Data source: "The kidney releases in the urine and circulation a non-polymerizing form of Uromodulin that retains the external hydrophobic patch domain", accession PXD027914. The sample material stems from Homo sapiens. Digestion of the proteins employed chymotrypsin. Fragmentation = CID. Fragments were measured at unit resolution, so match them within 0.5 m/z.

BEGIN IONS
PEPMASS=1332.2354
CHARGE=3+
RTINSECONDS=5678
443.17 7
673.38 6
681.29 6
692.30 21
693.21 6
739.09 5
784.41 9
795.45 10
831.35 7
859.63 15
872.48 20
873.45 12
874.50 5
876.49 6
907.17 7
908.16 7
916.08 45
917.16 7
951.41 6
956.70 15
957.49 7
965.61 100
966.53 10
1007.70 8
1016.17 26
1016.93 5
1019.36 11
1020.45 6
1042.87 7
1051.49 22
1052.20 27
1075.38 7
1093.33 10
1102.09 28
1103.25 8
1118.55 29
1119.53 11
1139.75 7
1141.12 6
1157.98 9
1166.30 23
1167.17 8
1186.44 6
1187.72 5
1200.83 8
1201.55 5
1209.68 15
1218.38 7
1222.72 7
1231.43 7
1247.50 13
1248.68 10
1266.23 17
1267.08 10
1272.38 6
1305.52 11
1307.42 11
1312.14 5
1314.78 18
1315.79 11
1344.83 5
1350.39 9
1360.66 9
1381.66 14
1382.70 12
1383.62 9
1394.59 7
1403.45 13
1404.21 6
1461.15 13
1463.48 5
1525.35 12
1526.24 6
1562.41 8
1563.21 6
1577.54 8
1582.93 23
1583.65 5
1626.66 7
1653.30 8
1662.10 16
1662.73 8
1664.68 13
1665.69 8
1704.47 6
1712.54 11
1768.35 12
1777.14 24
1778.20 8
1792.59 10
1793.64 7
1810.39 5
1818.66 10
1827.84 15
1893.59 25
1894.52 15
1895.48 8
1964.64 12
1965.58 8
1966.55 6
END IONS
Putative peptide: C(cam)KKC(cam)DPTEVELDNQIVTATQSNIC(cam)DEDSATETC(cam)Y
How sure: high, 99%
PTMs: carbamidomethylation on C1, carbamidomethylation on C4, carbamidomethylation on C24 and carbamidomethylation on C33; Chemical formula: C160H256N44O67S4; Calculated mass: 3993.6860 Da; Explained intensity: 59%; Bond coverage: 23 of 33; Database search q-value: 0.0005; Protein's organism: Homo sapiens; Neutral mass: 3993.684 Da; Order not fixed by the main ion series: C1-D5, P6-E8, D12-N13, S28-A29, T32-Y34
Annotation: y3 443.17 | y5 673.38 | y7 831.35 | y9 1075.38 | y11 1350.39 | y12 1463.48 | y13 1577.54 | y14 1664.68 | y15 1792.59 | y16 1893.59 | y17 1964.64 | b5 692.30 | b8 1019.36 | b9 1118.55 | b10 1247.50 | b11 1360.66 | b13^2 795.45 | b14^2 859.63 | b15^2 916.08 | b16^2 965.61 | b17^2 1016.17 | b18^2 1051.49 | b19^2 1102.09 | b20^2 1166.30 | b21^2 1209.68 | b24^2 1403.45 | b25^2 1461.15 | b26^2 1525.35 | b27^2 1582.93 | b29^2 1662.10 | b30^2 1712.54 | b31^2 1777.14 | b7-H2O 872.48 | b5 isotope 693.21 | b7-H2O isotope 873.45 | b8 isotope 1020.45 | b9 isotope 1119.53 | b10 isotope 1248.68 | y14 isotope 1665.69 | y15 isotope 1793.64 | y16 isotope 1894.52 | y17 isotope 1965.58